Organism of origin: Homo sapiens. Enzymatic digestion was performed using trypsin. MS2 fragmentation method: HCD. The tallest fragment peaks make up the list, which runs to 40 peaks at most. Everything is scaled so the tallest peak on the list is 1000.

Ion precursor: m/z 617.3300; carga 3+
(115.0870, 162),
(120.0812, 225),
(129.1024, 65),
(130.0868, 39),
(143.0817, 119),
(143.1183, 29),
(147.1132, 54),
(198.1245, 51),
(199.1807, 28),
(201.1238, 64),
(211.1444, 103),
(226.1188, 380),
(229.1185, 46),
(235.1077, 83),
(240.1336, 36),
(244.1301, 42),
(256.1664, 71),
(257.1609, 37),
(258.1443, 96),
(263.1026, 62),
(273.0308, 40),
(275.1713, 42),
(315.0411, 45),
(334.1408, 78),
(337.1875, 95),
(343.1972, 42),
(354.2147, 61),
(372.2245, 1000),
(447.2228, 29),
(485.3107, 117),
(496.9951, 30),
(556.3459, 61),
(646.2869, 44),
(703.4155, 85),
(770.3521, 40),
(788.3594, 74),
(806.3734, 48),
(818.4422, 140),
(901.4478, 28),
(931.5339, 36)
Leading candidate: AALSGGTTM(+15.99)IIDFAIPQK
Assignment confidence: 0.99
Precursor mass error: +1.4 ppm
Cleavages seen: 12 of 17
Protein: Dihydropyrimidinase (DPYS, Q14117)
Protein's organism: Homo sapiens
Order taken from the database: G5-M9
Assigned peaks: {"147.1132": "y1", "275.1713": "y2", "372.2245": "y3", "485.3107": "y4", "556.3459": "y5", "703.4155": "y6", "818.4422": "y7", "931.5339": "y8", "143.0817": "b2", "256.1664": "b3", "343.1972": "b4", "806.3734": "b9", "129.1024": "y1-H2O", "130.0868": "y1-NH3", "257.1609": "y2-H2O", "258.1443": "y2-NH3", "354.2147": "y3-H2O", "788.3594": "b9-H2O", "901.4478": "b10-H2O", "115.0870": "a2", "198.1245": "int PQ-CO", "201.1238": "int LS", "211.1444": "int IP", "226.1188": "int PQ", "229.1185": "int ID", "235.1077": "int DF-CO", "263.1026": "int DF", "334.1408": "int DFA", "447.2228": "int IDFA", "120.0812": "immonium F"}